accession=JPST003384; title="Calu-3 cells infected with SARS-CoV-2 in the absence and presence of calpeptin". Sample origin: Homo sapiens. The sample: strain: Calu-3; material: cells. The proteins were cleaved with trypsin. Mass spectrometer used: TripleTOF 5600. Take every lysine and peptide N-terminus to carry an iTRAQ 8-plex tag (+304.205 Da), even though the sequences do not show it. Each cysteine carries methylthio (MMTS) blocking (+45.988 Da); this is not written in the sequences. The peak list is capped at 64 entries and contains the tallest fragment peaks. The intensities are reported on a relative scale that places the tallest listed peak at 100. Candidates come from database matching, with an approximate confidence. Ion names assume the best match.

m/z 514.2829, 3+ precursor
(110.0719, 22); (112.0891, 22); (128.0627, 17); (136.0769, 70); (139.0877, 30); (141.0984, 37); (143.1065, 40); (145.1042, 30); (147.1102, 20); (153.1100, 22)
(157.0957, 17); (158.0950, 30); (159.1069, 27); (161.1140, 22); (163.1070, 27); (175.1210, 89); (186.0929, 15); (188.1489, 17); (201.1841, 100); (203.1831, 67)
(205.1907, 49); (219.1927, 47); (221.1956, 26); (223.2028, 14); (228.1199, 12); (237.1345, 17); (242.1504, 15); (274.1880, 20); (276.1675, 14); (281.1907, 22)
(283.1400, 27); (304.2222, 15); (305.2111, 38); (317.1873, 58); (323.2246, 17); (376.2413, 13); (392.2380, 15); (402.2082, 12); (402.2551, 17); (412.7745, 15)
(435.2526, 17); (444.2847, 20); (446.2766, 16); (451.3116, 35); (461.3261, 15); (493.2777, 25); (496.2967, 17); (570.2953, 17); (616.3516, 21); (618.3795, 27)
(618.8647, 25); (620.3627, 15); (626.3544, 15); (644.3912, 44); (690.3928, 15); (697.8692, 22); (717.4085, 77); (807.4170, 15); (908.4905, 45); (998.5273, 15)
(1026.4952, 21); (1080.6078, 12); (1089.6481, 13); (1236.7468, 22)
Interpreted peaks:
mz,ion
175.1210,y1 +R
274.1880,y2 +V
908.4905,y7
317.1873,b3^2 +RGD
1026.4952,b6 +TYE
570.2953,b7^2 +L
158.0950,y1-NH3
626.3544,y5-H2O
998.5273,a6
112.0891,imm. R-NH3
136.0769,imm. Y
Possible identities:
1) RGDTYELQVR, 95%
Modified residues: only the fixed ones; Chemical formula: C59[13C]7H109N20[15N]O21; Calculated mass: 1539.8312 Da; Share of listed intensity explained: 23%; Bonds covered: 5 of 9; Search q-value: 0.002; Protein: Dolichyl-diphosphooligosaccharide--protein glycosyltransferase subunit MAGT1 (MAGT1, Q9H0U3); Organism: Homo sapiens; Observed mass: 1539.827 Da; Order not fixed by the main ion series: R1-D3, T4-E6